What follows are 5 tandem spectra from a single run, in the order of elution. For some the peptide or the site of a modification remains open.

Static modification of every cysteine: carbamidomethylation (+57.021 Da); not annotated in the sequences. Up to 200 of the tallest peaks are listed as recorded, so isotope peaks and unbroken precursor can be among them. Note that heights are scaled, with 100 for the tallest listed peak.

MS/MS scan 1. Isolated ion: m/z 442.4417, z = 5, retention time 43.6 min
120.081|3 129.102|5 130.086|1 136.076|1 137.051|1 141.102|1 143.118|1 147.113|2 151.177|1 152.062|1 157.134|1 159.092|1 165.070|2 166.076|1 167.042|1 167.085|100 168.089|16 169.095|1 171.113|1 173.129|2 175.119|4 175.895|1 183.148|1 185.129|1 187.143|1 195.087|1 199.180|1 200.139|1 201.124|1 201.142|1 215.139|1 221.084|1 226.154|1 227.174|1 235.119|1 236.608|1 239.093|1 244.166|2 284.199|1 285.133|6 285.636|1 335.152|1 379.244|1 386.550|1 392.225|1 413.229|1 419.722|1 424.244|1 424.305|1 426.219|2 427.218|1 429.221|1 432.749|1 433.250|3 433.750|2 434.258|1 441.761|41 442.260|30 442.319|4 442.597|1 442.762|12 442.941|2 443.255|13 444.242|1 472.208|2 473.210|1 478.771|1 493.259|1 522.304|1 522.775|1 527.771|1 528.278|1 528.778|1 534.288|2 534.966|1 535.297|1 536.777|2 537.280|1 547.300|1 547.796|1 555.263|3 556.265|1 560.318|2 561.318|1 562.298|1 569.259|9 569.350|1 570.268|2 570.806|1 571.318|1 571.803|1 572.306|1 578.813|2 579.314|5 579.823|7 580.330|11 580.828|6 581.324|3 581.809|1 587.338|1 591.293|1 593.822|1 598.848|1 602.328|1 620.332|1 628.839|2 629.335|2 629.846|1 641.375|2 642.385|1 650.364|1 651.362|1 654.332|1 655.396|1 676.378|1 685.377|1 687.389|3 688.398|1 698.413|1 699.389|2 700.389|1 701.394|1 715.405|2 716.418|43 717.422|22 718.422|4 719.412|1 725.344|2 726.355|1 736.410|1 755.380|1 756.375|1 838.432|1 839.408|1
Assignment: ANKHHFLHSLALLGVPHCR with an M+1 precursor, 90%
Explained intensity: 9%
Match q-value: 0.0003
Explained peaks:
| m/z | ion |
|---|---|
| 120.08 | Imm-F |
| 175.12 | y1 |
| 236.61 | y3++ |
| 285.13 | y4++ |
| 285.64 | y4++ isotope |
| 335.15 | y2 |
| 419.72 | y7++ |
| 472.21 | y3 |
| 473.21 | y3 isotope |
| 493.26 | b8++ |
| 527.77 | b9-H2O++ |
| 536.78 | b9++ |
| 537.28 | b9++ isotope |
| 569.26 | y4 |
| 570.27 | y4 isotope |
| 620.33 | b11-NH3++ |
| 628.84 | b11++ |
| 629.34 | b11++ isotope |
| 676.38 | b12-H2O++ |
| 685.38 | b12++ |
| 725.34 | y6 |
| 838.43 | y7 |

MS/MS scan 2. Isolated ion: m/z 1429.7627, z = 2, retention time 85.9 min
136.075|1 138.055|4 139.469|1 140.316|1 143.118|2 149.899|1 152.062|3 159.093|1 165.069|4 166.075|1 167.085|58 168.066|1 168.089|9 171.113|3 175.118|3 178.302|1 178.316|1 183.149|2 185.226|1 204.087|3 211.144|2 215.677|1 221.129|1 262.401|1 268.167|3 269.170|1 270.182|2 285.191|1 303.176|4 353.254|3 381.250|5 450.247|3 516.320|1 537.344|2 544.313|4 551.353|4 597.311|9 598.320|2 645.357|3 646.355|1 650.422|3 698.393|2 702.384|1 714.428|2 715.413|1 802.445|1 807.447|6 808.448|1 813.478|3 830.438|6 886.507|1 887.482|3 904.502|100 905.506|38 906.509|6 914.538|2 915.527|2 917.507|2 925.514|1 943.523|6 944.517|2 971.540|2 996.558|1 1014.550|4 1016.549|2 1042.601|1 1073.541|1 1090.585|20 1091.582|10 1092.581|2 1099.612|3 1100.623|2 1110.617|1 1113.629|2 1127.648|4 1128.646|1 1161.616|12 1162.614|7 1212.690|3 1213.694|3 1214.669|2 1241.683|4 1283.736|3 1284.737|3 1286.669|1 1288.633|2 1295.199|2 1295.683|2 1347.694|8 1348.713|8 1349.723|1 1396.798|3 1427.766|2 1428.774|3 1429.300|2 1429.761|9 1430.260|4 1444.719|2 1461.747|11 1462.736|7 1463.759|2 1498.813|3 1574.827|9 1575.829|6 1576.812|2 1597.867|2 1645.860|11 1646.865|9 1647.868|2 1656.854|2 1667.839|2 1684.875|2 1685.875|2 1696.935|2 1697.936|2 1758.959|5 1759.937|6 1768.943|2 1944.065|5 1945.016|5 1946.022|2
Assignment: AVVPLGLYTGQLALNWAWPPIFFGAR with an M+1 precursor, 80%
Explained peaks:
| m/z | ion |
|---|---|
| 136.08 | Imm-Y |
| 143.12 | a2 |
| 159.09 | Imm-W |
| 171.11 | b2 |
| 175.12 | y1 |
| 183.15 | internal PL-CO |
| 211.14 | internal PL |
| 268.17 | internal PLG |
| 269.17 | internal PLG isotope |
| 270.18 | b3 |
| 303.18 | y3 |
| 381.25 | internal PLGL |
| 450.25 | y4 |
| 537.34 | b6 |
| 544.31 | internal PLGLY |
| 597.31 | y5 |
| 598.32 | y5 isotope |
| 645.36 | internal PLGLYT |
| 646.36 | internal PLGLYT isotope |
| 650.42 | b7 |
| 807.45 | y7 |
| 808.45 | y7 isotope |
| 813.48 | b8 |
| 887.48 | y8-NH3 |
| 904.50 | y8 |
| 905.51 | y8 isotope |
| 906.51 | y8 2nd isotope |
| 914.54 | b9 |
| 971.54 | b10 |
| 1073.54 | y9-NH3 |
| 1090.59 | y9 |
| 1091.58 | y9 isotope |
| 1092.58 | y9 2nd isotope |
| 1099.61 | b11 |
| 1100.62 | b11 isotope |
| 1161.62 | y10 |
| 1162.61 | y10 isotope |
| 1212.69 | b12 |
| 1213.69 | b12 isotope |
| 1283.74 | b13 |
| 1284.74 | b13 isotope |
| 1347.69 | y11 |
| 1396.80 | b14 |
| 1444.72 | y12-NH3 |
| 1461.75 | y12 |
| 1574.83 | y13 |
| 1575.83 | y13 isotope |
| 1645.86 | y14 |
| 1646.87 | y14 isotope |
| 1647.87 | y14 2nd isotope |
| 1696.94 | b16 |
| 1697.94 | b16 isotope |
| 1758.96 | y15 |

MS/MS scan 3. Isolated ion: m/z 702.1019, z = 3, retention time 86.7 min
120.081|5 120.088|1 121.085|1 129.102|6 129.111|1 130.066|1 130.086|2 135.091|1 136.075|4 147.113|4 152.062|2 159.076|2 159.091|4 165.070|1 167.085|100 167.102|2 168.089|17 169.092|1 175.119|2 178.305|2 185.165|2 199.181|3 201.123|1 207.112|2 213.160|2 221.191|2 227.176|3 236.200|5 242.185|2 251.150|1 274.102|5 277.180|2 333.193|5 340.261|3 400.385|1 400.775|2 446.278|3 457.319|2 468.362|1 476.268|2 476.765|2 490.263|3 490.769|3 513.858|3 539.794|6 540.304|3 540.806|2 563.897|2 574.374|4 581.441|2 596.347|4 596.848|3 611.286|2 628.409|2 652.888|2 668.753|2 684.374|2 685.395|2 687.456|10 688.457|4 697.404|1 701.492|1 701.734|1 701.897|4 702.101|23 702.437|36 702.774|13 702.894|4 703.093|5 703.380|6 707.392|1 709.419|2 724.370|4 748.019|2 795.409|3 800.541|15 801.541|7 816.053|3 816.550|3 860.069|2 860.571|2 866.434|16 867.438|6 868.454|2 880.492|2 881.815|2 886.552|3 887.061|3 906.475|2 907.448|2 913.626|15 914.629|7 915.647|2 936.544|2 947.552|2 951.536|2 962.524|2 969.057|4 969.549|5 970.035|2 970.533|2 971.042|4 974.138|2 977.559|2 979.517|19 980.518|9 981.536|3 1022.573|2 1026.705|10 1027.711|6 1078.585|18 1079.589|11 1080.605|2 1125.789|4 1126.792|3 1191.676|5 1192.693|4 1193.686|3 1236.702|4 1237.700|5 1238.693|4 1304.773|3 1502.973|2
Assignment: TGDLSHLAAIVILLLKIWK, 99%
Explained intensity: 56%
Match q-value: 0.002
Explained peaks:
| m/z | ion |
|---|---|
| 129.10 | y1-H2O |
| 130.09 | y1-NH3 |
| 147.11 | y1 |
| 159.08 | b2 |
| 159.09 | Imm-W |
| 167.10 | y2++ |
| 185.17 | internal IV-CO |
| 199.18 | internal IL-CO |
| 201.12 | internal LS |
| 213.16 | internal IV |
| 227.18 | internal IL |
| 242.19 | internal LK |
| 251.15 | internal HL |
| 274.10 | b3 |
| 333.19 | y2 |
| 340.26 | internal ILL |
| 400.78 | y6++ |
| 446.28 | y3 |
| 457.32 | y7++ |
| 490.26 | b10++ |
| 490.77 | b10++ isotope |
| 513.86 | y8++ |
| 539.79 | b11++ |
| 574.37 | y4 |
| 596.35 | b12++ |
| 596.85 | b12++ isotope |
| 611.29 | b6 |
| 652.89 | b13++ |
| 687.46 | y5 |
| 688.46 | y5 isotope |
| 702.10 | precursor+++ |
| 702.44 | precursor+++ isotope |
| 702.77 | precursor+++ 2nd isotope |
| 709.42 | b14++ |
| 724.37 | b7 |
| 795.41 | b8 |
| 800.54 | y6 |
| 801.54 | y6 isotope |
| 816.05 | y14++ |
| 816.55 | y14++ isotope |
| 866.43 | b9 |
| 867.44 | b9 isotope |
| 886.55 | b17++ |
| 887.06 | b17++ isotope |
| 913.63 | y7 |
| 914.63 | y7 isotope |
| 979.52 | b10 |
| 980.52 | b10 isotope |
| 1026.71 | y8 |
| 1027.71 | y8 isotope |
| 1078.59 | b11 |
| 1079.59 | b11 isotope |
| 1125.79 | y9 |
| 1126.79 | y9 isotope |
| 1191.68 | b12 |
| 1304.77 | b13 |

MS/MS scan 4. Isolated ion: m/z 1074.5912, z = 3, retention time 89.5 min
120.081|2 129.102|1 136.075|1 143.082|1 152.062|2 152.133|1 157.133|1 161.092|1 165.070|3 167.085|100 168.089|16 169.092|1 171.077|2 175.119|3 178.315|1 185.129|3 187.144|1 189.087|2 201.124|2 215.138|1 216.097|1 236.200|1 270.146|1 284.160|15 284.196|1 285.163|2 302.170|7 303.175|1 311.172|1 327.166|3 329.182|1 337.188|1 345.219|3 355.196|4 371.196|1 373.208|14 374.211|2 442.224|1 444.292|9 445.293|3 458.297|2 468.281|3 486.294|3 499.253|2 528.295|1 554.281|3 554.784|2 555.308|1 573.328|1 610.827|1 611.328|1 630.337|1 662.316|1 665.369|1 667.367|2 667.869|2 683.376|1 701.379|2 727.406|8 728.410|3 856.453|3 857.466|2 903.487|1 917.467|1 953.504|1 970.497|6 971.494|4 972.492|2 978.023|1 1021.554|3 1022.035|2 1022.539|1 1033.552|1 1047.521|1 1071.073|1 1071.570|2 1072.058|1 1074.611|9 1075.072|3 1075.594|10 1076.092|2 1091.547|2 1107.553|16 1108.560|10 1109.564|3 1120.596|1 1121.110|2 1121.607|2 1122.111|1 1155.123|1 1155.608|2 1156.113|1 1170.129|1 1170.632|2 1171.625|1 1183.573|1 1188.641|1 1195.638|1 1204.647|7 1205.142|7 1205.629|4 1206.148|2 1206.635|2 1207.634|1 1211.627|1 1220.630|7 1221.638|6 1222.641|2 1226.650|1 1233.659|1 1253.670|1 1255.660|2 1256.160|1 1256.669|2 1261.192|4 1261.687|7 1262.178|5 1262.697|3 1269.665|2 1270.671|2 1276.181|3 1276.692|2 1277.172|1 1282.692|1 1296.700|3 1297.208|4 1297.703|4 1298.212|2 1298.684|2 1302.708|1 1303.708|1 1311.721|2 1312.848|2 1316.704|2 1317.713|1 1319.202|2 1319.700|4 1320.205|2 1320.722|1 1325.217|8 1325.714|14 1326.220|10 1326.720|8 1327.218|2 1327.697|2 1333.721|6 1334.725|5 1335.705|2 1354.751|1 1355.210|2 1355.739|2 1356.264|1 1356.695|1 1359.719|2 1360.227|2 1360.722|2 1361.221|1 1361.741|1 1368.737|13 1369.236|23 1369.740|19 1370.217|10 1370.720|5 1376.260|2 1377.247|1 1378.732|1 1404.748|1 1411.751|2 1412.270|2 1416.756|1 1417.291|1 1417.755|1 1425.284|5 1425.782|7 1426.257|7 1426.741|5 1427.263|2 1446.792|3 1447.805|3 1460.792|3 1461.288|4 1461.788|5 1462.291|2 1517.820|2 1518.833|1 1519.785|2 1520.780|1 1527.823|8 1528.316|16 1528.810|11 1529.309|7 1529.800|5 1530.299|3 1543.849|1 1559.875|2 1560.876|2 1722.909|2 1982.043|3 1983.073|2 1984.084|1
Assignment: unassigned

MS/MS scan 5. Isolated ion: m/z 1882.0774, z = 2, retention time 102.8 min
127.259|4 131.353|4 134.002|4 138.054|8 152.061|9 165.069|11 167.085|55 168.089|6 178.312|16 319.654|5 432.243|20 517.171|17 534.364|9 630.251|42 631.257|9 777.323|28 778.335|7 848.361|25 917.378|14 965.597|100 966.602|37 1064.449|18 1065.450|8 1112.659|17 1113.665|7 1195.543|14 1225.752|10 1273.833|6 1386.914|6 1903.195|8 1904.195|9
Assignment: [+27.9949]-MNENLFASFIAPTILGLPAAVLIILFPPLLIPTSK, 40%
Explained peaks:
| m/z | ion |
|---|---|
| 432.24 | y4 |
| 517.17 | b4 |
| 534.36 | internal PPLLI |
| 630.25 | b5 |
| 631.26 | b5 isotope |
| 777.32 | b6 |
| 848.36 | b7 |
| 917.38 | b8-H2O |
| 965.60 | y9 |
| 966.60 | y9 isotope |
| 1064.45 | b9-H2O |
| 1065.45 | b9-H2O isotope |
| 1112.66 | y10 |
| 1113.67 | y10 isotope |
| 1195.54 | b10 |
| 1225.75 | y11 |
| 1903.20 | y18 |
| 1904.20 | y18 isotope |

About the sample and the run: This one is from Homo sapiens. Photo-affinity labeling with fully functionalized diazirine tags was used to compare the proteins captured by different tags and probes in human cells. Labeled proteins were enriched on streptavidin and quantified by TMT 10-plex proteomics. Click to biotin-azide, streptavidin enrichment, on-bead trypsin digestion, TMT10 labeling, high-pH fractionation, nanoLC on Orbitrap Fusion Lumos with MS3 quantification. Protease used: trypsin. Precursors were fragmented using HCD; instrument: Orbitrap Fusion Lumos.